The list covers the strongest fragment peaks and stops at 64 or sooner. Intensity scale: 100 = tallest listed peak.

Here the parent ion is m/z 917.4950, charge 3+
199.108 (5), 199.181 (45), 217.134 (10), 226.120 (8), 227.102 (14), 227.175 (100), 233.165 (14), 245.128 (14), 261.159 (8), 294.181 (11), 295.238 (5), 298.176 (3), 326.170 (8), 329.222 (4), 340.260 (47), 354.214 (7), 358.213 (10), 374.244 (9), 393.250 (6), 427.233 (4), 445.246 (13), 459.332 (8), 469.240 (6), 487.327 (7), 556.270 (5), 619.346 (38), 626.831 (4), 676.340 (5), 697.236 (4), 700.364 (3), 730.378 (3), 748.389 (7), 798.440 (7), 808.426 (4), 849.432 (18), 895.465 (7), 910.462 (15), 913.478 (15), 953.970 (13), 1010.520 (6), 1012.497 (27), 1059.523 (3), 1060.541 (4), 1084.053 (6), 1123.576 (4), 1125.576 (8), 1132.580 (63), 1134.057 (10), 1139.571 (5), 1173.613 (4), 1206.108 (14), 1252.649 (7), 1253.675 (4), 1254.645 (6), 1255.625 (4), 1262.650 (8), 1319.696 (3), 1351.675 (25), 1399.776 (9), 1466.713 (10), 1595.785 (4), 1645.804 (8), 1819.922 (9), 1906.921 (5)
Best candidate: LLLFPFLSPQKDPEIYTEPEVFK, probability 0.99
Modifications: none
Mass error: +0.5 ppm
Bond coverage: 17 of 22
Protein match: Prostacyclin synthase (Ptgis, O35074)
Species: Mus musculus
Residues the ladder does not order: P9-K11, P19-E20, F22-K23
Fragment ions: int(PE-CO) 199.11; a2 199.18; int(FP-CO) 217.13; int(PQ) 226.12; int(PE) 227.10; b2 227.18; int(LF-CO) 233.17; int(FP) 245.13; int(LF) 261.16; y2 294.18; int(LSP) 298.18; int(PEV) 326.17; b3 340.26; int(PQK) 354.21; int(LFP) 358.21; int(LLF) 374.24; y3 393.25; int(PFLS) 445.25; a4 459.33; int(PQKD) 469.24; b4 487.33; y5 619.35; y11++ 676.34; y6-H2O 730.38; y6 748.39; y7 849.43; y15++ 910.46; y16++ 953.97; y17++ 1010.52; y8 1012.50; y18++ 1084.05; y19-H2O++ 1123.58; y9 1125.58; y19++ 1132.58; y20++ 1206.11; y10 1254.65; y21++ 1262.65; y11 1351.68; b12 1399.78; y12 1466.71; y15 1819.92; y16 1906.92

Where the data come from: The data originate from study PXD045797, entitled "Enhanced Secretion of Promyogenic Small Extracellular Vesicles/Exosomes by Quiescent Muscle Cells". This sample is of Mus musculus origin. Recorded for this sample: strain: C2C12A2 myoblast subclone; material: small extracellular vesicles (exosomes) from culture supernatant; extract: ultracentrifugation exosome pellet, SDS-PAGE in-gel trypsin digest. The peptides come from proteins digested with trypsin. Instrument: Orbitrap Exploris 240, HCD.